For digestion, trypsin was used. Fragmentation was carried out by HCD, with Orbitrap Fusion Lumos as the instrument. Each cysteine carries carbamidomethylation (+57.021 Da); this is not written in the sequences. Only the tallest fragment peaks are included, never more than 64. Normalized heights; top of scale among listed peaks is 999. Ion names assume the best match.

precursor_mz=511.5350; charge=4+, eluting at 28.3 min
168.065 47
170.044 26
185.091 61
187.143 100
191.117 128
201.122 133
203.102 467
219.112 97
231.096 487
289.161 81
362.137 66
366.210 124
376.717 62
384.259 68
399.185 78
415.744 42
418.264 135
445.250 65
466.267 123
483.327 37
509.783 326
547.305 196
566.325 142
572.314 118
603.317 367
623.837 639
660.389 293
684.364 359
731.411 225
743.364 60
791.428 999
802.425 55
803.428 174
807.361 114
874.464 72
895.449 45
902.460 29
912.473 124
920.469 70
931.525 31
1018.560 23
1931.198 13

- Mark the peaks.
  289.161 -> y3, 445.250 -> y5, 603.317 -> y7, 731.411 -> y8, 366.210 -> y8²⁺, 415.744 -> y9²⁺, 931.525 -> y10, 466.267 -> y10²⁺, 1018.560 -> y11, 509.783 -> y11²⁺, 566.325 -> y12²⁺, 623.837 -> y13²⁺, 384.259 -> b4, 684.364 -> b7, 912.473 -> b9, 895.449 -> b9-NH3, 791.428 -> b16-NH3²⁺, 201.122 -> int(LS)

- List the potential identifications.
  #1 KLAAENGIDLSTVKGTGVGGR, 0.99
Likely co-fragmented peptide: TEMLETGLK, charge 2, m/z 511.27; its peaks: 231.096 -> b2, 362.137 -> b3, 418.264 -> y4, 547.305 -> y5, 660.389 -> y6, 920.469 -> y8